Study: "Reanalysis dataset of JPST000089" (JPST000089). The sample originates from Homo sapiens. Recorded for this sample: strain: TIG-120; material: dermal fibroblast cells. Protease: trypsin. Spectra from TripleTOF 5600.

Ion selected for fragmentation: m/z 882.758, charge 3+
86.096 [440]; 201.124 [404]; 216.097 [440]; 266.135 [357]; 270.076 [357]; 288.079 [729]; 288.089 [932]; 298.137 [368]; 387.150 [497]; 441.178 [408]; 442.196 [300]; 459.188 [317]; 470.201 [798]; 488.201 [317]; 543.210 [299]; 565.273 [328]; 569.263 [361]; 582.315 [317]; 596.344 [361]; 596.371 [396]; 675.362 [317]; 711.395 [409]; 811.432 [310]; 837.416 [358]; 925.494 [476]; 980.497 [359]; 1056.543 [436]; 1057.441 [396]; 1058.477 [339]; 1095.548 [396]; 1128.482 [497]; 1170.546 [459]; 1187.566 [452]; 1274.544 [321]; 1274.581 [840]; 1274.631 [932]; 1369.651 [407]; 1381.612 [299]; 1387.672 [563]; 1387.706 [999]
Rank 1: DGDVTVTNDGATILSMMDVDHQIAK - fairly high
Calculated monoisotopic mass: 2645.2313 Da
Bonds covered: 7 of 24
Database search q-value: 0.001
Precursor neutral mass: 2645.252 Da
Interpreted peaks: L/I immonium 86.10 | y2-NH3 201.12 | b3-H2O 270.08 | b3 288.08 | b4 387.15 | b5 488.20 | b6-H2O 569.26 | y5 596.34 | b12-H2O 1128.48 | y10-NH3 1170.55 | y10 1187.57 | y11 1274.58 | y12-H2O 1369.65 | y12 1387.67